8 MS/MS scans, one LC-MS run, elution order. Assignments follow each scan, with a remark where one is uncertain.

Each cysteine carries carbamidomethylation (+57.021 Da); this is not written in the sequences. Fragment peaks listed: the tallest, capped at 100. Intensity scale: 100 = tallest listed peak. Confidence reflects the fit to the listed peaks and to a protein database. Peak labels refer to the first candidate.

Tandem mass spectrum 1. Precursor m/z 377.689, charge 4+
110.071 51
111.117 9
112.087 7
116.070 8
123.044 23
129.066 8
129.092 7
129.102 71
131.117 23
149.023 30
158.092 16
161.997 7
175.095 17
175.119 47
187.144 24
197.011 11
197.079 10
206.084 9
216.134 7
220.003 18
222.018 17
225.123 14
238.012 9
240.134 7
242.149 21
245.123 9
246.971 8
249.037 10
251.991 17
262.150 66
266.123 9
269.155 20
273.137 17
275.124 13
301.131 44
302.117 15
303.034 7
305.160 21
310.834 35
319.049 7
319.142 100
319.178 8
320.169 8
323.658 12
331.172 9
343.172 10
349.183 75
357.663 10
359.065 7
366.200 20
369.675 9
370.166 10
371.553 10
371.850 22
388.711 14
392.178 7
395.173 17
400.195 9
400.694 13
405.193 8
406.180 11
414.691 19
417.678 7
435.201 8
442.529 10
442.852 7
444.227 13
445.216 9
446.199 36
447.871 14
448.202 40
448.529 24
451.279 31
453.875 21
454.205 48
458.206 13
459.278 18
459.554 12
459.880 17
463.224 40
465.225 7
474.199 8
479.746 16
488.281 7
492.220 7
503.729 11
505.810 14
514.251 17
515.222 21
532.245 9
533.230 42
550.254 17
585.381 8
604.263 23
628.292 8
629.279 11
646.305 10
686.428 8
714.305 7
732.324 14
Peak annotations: imm H = 110.071 | imm R-NH3 = 112.087 | y1-NH3 = 158.092 | y3^2+ = 175.095 | y1 = 175.119 | b2-NH3 = 225.123 | b2 = 242.149 | y2-NH3 = 245.123 | y2 = 262.150 | b8^3+ = 320.169 | y3-H2O = 331.172 | y3 = 349.183 | b7^2+ = 444.227 | b12^3+ = 445.216 | y4-NH3 = 446.199 | y4 = 463.224 | b8^2+ = 479.746 | y9-NH3^2+ = 503.729 | b9-H2O^2+ = 514.251 | y5-H2O = 532.245 | y5-NH3 = 533.230 | y5 = 550.254 | y6-NH3 = 604.263 | y7-NH3 = 732.324
Best candidate: IQKDHHQASNSSR
Confidence: 0.99

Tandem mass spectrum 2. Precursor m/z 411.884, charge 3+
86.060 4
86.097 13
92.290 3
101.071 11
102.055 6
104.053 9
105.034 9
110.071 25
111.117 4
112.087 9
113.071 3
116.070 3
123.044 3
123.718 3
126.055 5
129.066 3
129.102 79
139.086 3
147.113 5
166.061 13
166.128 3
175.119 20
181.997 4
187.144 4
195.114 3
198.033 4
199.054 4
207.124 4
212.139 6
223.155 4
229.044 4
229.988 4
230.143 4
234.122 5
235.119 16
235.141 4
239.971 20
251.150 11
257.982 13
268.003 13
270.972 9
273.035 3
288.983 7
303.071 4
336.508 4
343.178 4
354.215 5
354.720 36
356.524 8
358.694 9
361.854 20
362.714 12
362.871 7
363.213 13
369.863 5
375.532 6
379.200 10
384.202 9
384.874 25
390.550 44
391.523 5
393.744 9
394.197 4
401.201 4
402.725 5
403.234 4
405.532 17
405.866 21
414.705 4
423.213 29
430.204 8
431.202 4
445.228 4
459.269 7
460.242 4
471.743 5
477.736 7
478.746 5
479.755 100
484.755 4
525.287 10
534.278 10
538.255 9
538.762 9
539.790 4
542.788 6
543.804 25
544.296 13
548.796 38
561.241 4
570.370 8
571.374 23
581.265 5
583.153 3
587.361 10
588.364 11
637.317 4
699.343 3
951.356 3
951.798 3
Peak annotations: imm L/I = 86.097 | imm Q = 101.071 | imm E = 102.055 | imm M = 104.053 | imm R-NH3 = 112.087 | y1 = 175.119 | b3^2+ = 195.114 | b2-CH4SO = 212.139 | y3^2+ = 230.143 | y5^2+ = 358.694 | y8^3+ = 362.871 | precursor-CH4SO^3+ = 390.550 | y6-NH3^2+ = 414.705 | y6^2+ = 423.213 | y7^2+ = 479.755 | y8^2+ = 543.804 | y5-NH3 = 699.343
Best candidate: M[Oxidation]KLEQERQR
Confidence: 0.95

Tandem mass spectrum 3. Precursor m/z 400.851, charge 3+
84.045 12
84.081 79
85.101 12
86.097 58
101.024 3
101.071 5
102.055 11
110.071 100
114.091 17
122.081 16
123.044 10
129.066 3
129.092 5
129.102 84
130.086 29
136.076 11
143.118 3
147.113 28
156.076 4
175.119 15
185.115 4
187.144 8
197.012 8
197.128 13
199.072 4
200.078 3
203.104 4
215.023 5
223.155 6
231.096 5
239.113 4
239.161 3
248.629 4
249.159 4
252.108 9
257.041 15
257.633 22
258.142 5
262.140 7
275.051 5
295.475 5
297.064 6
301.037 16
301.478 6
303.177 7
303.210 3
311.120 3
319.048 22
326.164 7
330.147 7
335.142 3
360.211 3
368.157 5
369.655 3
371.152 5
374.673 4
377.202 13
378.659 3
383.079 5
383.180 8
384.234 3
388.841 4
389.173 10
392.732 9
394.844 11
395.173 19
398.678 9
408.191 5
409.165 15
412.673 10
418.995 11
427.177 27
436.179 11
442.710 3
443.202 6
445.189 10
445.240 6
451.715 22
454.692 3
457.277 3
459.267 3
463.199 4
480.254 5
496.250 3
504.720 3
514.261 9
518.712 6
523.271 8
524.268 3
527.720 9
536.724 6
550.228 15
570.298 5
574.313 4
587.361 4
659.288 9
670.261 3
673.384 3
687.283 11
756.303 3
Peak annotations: imm E-H2O = 84.045 | imm K-NH3 = 84.081 | imm L/I = 86.097 | imm E = 102.055 | y1-H2O = 129.102 | y1-NH3 = 130.086 | y1 = 147.113 | y2-H2O = 258.142 | b6-NH3^2+ = 374.673 | b6^2+ = 383.180 | precursor-H2O^3+ = 394.844 | precursor-NH3^3+ = 395.173 | y3 = 436.179 | b7-NH3^2+ = 454.692 | b7^2+ = 463.199 | b8-H2O^2+ = 518.712 | b8^2+ = 527.720 | y8^2+ = 536.724
Best candidate: KFSCEICEK
Confidence: 0.80

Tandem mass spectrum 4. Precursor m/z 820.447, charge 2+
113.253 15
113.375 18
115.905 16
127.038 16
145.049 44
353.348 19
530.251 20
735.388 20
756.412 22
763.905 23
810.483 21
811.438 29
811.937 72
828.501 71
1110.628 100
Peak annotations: b6 = 530.251 | y14^2+ = 735.388 | y15^2+ = 763.905 | y7-H2O = 810.483 | precursor-H2O^2+ = 811.438 | precursor-NH3^2+ = 811.937 | y7 = 828.501 | y10 = 1110.628
Best candidate: LGASNSPGQPNSVKRK
Confidence: 0.90

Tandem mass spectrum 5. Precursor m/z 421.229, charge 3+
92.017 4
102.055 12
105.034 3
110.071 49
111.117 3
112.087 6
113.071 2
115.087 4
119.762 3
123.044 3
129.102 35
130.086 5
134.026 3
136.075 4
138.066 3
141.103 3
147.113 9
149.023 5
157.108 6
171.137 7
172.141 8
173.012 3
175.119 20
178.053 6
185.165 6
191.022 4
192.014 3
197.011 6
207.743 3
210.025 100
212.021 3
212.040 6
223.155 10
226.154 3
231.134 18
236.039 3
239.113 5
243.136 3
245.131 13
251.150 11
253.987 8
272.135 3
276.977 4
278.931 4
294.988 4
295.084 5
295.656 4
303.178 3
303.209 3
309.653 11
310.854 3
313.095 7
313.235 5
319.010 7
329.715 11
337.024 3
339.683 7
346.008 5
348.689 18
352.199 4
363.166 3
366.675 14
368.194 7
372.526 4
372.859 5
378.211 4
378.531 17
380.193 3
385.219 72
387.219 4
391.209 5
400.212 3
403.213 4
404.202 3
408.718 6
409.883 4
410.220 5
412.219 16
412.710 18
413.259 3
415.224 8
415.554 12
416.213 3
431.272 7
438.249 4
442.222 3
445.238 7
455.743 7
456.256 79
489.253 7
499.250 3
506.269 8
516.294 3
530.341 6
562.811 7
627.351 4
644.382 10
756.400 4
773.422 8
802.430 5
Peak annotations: imm E = 102.055 | imm H = 110.071 | imm R-NH3 = 112.087 | y1-H2O = 129.102 | y1-NH3 = 130.086 | y1 = 147.113 | a2 = 223.155 | b4^2+ = 245.131 | b2 = 251.150 | y2 = 303.209 | b5^2+ = 309.653 | b3 = 352.199 | b6^2+ = 366.675 | y6-H2O^2+ = 378.211 | y6^2+ = 387.219 | y3-H2O = 413.259 | precursor-H2O^3+ = 415.224 | precursor-NH3^3+ = 415.554 | b7^2+ = 416.213 | y3 = 431.272 | y7^2+ = 455.743 | b4 = 489.253 | y8^2+ = 506.269 | y4 = 530.341 | y9^2+ = 562.811 | y5-NH3 = 627.351 | y5 = 644.382 | y6-NH3 = 756.400 | y6 = 773.422
Best candidate: HLTHENVQRK
Confidence: 0.99

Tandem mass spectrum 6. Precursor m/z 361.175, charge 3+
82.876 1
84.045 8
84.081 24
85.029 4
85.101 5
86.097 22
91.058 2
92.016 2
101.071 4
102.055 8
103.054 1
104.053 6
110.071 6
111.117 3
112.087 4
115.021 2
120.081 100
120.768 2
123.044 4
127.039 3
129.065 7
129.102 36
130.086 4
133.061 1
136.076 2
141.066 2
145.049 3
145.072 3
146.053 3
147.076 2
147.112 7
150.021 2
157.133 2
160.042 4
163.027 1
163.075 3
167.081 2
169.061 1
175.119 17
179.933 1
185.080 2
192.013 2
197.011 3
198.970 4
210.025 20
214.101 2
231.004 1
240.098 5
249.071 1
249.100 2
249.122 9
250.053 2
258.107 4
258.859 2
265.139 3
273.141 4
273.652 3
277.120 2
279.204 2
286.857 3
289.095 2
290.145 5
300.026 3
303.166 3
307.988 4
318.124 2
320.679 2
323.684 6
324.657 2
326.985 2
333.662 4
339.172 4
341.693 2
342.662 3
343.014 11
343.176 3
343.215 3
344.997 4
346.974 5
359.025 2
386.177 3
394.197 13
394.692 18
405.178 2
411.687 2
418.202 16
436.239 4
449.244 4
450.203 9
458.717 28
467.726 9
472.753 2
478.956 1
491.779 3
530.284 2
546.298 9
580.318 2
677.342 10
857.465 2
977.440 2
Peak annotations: imm E-H2O = 84.045 | imm K-NH3 = 84.081 | imm Q = 101.071 | imm E = 102.055 | imm M = 104.053 | imm R-NH3 = 112.087 | imm F = 120.081 | y1 = 175.119 | EQ-H2O internal = 240.098 | a2 = 249.122 | EQ internal = 258.107 | y4-NH3^2+ = 265.139 | y4^2+ = 273.652 | b2 = 277.120 | y2 = 290.145 | y5^2+ = 339.172 | y6-H2O^2+ = 394.197 | y6-NH3^2+ = 394.692 | b3 = 405.178 | y3 = 418.202 | y7-H2O^2+ = 458.717 | y7^2+ = 467.726 | y4 = 546.298 | y5 = 677.342
Best candidate: FEQMKQDR
Confidence: 0.99

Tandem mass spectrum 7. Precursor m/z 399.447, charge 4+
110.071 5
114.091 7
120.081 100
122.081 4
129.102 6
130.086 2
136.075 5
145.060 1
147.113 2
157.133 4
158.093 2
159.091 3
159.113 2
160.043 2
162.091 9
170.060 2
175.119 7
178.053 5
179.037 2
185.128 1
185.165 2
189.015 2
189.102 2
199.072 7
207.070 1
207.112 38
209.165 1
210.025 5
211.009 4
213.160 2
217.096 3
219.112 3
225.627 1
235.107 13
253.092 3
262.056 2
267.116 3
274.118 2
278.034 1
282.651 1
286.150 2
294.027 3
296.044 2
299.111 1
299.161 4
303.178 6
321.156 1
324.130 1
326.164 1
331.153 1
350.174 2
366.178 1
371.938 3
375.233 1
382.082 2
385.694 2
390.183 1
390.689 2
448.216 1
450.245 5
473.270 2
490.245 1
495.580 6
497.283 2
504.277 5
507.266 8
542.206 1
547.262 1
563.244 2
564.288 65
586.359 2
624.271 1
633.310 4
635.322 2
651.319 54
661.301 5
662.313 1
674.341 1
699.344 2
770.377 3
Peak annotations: imm H = 110.071 | y1-H2O = 129.102 | y1-NH3 = 130.086 | y1 = 147.113 | a2 = 157.133 | b2 = 185.128 | b4^2+ = 219.112 | y6^2+ = 350.174 | y7^2+ = 385.694 | b5-H2O = 490.245 | y4 = 497.283 | y6 = 699.344 | y7 = 770.377
Best candidate: ALDHAMSVASDHNVK
Confidence: 0.90
Probably mixed in: FSGGFGAR/2 at m/z 399.70, with y1 = 175.119 | b2 = 235.107 | y3 = 303.178 | y4 = 450.245 | y5 = 507.266 | y6 = 564.288 | y7 = 651.319

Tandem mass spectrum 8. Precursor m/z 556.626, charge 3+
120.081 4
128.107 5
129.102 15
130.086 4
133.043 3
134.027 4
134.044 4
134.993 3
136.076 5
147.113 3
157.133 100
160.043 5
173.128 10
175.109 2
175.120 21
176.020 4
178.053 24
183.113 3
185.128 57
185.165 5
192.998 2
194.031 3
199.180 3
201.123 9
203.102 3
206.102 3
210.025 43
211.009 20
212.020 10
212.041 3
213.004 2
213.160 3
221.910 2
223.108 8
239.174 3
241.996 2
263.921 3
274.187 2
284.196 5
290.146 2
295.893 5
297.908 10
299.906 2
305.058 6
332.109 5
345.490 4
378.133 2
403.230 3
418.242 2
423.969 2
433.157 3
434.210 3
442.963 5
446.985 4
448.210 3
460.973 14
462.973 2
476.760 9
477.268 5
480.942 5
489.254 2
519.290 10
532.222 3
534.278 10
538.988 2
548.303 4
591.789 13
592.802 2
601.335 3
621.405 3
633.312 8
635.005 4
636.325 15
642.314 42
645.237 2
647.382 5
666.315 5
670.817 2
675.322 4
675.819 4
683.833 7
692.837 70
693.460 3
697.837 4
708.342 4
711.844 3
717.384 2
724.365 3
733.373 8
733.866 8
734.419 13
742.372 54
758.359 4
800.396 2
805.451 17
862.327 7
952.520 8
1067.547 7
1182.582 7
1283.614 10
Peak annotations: imm F = 120.081 | a2 = 157.133 | VT-CO internal = 173.128 | TT-CO internal = 175.109 | y1 = 175.120 | VT-H2O internal = 183.113 | b2 = 185.128 | IV-CO internal = 185.165 | VT internal = 201.123 | TT internal = 203.102 | IV internal = 213.160 | b3 = 284.196 | y2 = 290.146 | TDD internal = 332.109 | y7^2+ = 403.230 | y3 = 418.242 | TTDD internal = 433.157 | y8^2+ = 476.760 | y4 = 519.290 | y9^2+ = 534.278 | y10^2+ = 591.789 | y11-H2O^2+ = 633.312 | y11^2+ = 642.314 | y5 = 647.382 | y12-H2O^2+ = 683.833 | y12^2+ = 692.837 | y6-NH3 = 717.384 | y13-H2O^2+ = 733.373 | y13-NH3^2+ = 733.866 | y6 = 734.419 | y13^2+ = 742.372 | y7 = 805.451 | y8 = 952.520 | y9 = 1067.547 | y10 = 1182.582 | y11 = 1283.614
Best candidate: AIVTTDDFASKTKDR
Confidence: 0.99

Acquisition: The study's record names Homo sapiens and Mus musculus. Enzyme used for proteolysis: trypsin. These spectra were measured on Q Exactive.